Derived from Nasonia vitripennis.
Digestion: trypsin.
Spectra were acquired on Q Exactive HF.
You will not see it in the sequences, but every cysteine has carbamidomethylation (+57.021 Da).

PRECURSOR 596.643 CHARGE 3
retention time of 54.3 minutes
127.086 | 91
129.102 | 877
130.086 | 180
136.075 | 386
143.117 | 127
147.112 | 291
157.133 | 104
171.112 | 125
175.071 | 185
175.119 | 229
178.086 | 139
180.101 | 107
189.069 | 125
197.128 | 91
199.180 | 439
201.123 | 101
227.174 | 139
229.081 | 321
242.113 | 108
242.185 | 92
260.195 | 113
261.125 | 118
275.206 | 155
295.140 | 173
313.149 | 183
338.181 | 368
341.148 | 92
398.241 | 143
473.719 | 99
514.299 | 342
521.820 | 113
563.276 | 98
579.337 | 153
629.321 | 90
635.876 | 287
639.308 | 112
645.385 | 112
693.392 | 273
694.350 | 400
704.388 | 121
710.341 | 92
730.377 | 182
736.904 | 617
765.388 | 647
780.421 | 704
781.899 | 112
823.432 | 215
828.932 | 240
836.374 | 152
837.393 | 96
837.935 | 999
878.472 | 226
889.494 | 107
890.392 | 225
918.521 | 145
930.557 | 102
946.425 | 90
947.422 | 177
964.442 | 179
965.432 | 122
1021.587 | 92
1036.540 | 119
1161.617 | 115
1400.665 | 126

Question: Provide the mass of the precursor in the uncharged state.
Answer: The neutral mass is 1786.907 Da, from (m/z − 1.00728) × 3.

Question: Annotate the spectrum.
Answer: y1+ 147.112, y2+ 275.206, y5+ 645.385, y8++ 521.820, y9++ 579.337, y10++ 635.876, y11++ 693.392, y12++ 736.904, y13++ 780.421, y14++ 837.935, b2+ 229.081, y1-H2O+ 129.102, y1-NH3+ 130.086, y14-H2O++ 828.932

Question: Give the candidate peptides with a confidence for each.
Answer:
- [Acetyl]-ADSSDLDRQIEQLKK [near certain]